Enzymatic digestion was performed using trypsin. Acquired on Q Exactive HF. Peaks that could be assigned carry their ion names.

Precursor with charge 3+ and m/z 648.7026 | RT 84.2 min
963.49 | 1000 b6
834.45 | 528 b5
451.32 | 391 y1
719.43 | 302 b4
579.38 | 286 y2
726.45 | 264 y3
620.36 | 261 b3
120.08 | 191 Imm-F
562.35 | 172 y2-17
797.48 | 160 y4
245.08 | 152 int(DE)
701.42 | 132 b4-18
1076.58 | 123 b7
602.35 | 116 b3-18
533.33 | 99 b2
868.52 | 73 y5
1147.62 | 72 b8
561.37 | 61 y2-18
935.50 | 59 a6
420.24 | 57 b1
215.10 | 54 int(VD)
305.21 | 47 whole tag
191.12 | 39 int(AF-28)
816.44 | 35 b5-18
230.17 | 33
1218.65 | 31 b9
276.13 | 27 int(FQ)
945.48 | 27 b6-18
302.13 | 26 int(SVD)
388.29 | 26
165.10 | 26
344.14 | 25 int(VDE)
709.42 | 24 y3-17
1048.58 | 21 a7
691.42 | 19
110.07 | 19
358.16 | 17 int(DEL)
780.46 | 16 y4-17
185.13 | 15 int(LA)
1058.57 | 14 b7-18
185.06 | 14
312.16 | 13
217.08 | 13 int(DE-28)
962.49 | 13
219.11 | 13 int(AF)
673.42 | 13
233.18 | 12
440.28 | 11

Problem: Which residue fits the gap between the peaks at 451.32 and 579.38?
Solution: Delta = 128.06; match: glutamine (Q) (residue mass 128.06).

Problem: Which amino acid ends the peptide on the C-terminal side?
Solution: K = lysine.

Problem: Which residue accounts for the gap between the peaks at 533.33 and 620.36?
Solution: The spacing comes out at 87.03. That corresponds to serine (S), residue mass 87.03.

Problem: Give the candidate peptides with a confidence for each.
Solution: (+304.21)-DLSVDELAAFQK(+304.21)
Reliability: confident, 99%

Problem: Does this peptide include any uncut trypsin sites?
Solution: No missed sites.

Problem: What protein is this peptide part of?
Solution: Large ribosomal subunit protein uL11m (Mrpl11, Q5XIE3), residues 158 to 169.

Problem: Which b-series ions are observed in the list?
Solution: b1, b2, b3, b4, b5, b6, b7, b8 and b9.

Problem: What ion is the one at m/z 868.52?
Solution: The ion y5 accounts for m/z 868.52: the last 5 residues (AAFQK), charge 1+.